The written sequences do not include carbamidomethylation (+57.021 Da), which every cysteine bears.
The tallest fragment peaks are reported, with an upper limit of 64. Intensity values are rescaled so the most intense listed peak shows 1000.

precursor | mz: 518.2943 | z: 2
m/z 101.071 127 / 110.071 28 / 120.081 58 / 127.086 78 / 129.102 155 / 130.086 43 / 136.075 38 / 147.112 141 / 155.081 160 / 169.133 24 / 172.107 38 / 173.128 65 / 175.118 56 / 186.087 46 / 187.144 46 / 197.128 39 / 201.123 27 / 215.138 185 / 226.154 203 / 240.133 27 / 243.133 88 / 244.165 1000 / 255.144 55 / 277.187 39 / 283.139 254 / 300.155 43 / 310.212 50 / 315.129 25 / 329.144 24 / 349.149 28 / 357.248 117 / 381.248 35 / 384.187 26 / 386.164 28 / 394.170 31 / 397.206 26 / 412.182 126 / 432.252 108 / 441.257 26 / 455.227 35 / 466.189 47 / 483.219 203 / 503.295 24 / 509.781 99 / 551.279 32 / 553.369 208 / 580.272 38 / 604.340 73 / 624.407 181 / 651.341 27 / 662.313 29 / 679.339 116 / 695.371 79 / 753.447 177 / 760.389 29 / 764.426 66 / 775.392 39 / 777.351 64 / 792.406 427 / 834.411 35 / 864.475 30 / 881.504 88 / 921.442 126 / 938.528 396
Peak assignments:
mz,ion
244.165,y2
938.528,y9
283.139,b3
553.369,y5
226.154,y2-18
483.219,b5
624.407,y6
753.447,y7
155.081,b2
129.102,y1-18
147.112,y1
101.071,imm Q
412.182,b4
357.248,y3
679.339,b7
432.252,y8-18^2+
509.781,precursor-17^2+
881.504,y8
127.086,a2
255.144,a3
310.212,internal-PVL
466.189,b5-17
186.087,internal-GQ
130.086,y1-17
197.128,internal-PV
277.187,y5^2+
775.392,b8-17
580.272,b6
455.227,a5
381.248,internal-APVL
394.170,b4-18
864.475,y8-17
662.313,b7-17
386.164,internal-GQEA
651.341,a7
384.187,a4
441.257,y8^2+
397.206,internal-EAPV
315.129,internal-GQE
169.133,internal-PV-28
329.144,internal-QEA
Best hit: PGQEAPVLPK (almost certain)
Modifications: none
Calculated mass: 1034.5760 Da
Mass error: -1.9 ppm
Intensity explained: 74%
Bond coverage: 9 of 9
Observed mass: 1034.574 Da

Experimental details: Sample source (organism): Homo sapiens. Conditions of this sample: material: cell line; strain: 59M. The peptides come from proteins digested with trypsin. The fragments were produced by HCD.